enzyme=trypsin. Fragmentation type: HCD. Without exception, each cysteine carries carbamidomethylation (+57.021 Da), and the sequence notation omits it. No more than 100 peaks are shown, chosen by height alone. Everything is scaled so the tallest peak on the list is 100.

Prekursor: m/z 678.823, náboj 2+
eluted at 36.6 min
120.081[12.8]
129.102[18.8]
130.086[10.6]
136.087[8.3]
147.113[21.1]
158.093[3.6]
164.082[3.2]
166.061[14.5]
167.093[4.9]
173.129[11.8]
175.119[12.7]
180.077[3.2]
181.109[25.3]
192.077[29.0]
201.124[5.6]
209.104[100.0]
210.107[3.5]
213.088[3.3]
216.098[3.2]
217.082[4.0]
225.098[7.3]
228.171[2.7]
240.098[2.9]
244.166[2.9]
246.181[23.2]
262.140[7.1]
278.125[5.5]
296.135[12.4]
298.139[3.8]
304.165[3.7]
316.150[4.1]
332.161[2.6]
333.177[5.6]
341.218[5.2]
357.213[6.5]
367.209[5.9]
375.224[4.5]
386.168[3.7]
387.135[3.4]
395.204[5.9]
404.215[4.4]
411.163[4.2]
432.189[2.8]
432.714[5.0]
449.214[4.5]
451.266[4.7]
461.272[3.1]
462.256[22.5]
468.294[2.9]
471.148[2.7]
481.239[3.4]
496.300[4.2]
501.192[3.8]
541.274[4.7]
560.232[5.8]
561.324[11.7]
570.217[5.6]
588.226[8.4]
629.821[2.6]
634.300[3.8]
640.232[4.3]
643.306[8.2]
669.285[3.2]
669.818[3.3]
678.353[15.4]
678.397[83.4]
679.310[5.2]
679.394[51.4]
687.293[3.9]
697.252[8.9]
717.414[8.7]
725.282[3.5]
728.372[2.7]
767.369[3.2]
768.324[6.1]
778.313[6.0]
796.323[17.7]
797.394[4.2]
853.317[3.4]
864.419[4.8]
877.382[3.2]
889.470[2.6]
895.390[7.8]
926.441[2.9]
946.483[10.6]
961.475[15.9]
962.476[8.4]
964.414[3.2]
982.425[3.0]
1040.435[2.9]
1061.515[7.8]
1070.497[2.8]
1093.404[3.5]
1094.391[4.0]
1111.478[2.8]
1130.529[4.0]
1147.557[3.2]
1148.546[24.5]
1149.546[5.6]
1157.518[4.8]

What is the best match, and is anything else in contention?
AHSDGGDGVVSQ[+0.9840]VK
Estimated probability: 99%
Lower-ranked matches: -

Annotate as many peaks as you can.
y1-H2O 129.102; y1-NH3 130.086; y1 147.113; a2 181.109; b2 209.104; b2 iso1 210.107; internal SQ[+0.9840] 217.082; internal HS 225.098; y2-H2O 228.171; y2 246.181; b3-H2O 278.125; b3 296.135; internal VSQ[+0.9840]-H2O 298.139; internal VSQ[+0.9840] 316.150; y3-H2O 357.213; y3 375.224; b4 411.163; y4 462.256; y5 561.324; y13-H2O²⁺ 634.300; b7 640.232; y13²⁺ 643.306; parent-H2O²⁺ 669.818; b8 697.252; y7 717.414; a9 768.324; b9-H2O 778.313; b9 796.323; b10-H2O 877.382; y9 889.470; b10 895.390; y10 946.483; b11-H2O 964.414; b11 982.425; y11 1061.515; y12-H2O 1130.529; y12 1148.546; y12 iso1 1149.546

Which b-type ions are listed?
b2, b3, b4, b7, b8, b9, b10 and b11.